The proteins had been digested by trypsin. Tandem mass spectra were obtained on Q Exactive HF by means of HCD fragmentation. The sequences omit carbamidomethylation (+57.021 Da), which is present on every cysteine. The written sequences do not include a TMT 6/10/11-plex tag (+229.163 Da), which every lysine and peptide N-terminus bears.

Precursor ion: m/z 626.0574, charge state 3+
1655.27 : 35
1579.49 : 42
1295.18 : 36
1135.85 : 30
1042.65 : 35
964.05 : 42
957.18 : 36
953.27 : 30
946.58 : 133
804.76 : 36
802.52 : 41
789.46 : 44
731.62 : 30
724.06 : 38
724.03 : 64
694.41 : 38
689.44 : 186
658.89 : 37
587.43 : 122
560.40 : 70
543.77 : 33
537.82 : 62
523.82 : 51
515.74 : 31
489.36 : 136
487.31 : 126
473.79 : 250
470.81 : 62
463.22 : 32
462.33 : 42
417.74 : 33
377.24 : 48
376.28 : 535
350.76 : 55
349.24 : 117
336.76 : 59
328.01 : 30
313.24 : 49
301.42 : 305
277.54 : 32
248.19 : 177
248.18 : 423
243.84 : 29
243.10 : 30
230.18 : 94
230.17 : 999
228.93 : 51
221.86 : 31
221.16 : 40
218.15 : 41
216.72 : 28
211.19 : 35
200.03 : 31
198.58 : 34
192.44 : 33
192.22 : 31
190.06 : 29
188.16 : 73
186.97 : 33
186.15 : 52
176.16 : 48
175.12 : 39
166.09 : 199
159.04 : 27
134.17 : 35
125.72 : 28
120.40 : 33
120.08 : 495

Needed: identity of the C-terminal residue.
Lysine, symbol K.

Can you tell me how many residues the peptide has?
A total of 10 residues.

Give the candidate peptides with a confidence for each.
KLMDQLEALK (confident)

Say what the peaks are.
230.17 [whole tag], 350.76 [b2 2+], 376.28 [y1], 473.79 [b4 2+], 489.36 [y2], 537.82 [b5 2+], 560.40 [y3], 587.43 [b1], 658.89 [b7 2+], 689.44 [y4], 694.41 [b8 2+], 802.52 [y5], 946.58 [b4]

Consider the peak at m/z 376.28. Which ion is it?
That peak, m/z 376.28, is y1: the last residue (K), charge 1+.

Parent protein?
Vacuolar protein sorting-associated protein VTA1 homolog (Vta1, Q9CR26), residues 62 to 71.

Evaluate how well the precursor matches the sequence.
The theoretical m/z is 626.0563, which gives an error of +1.7 ppm.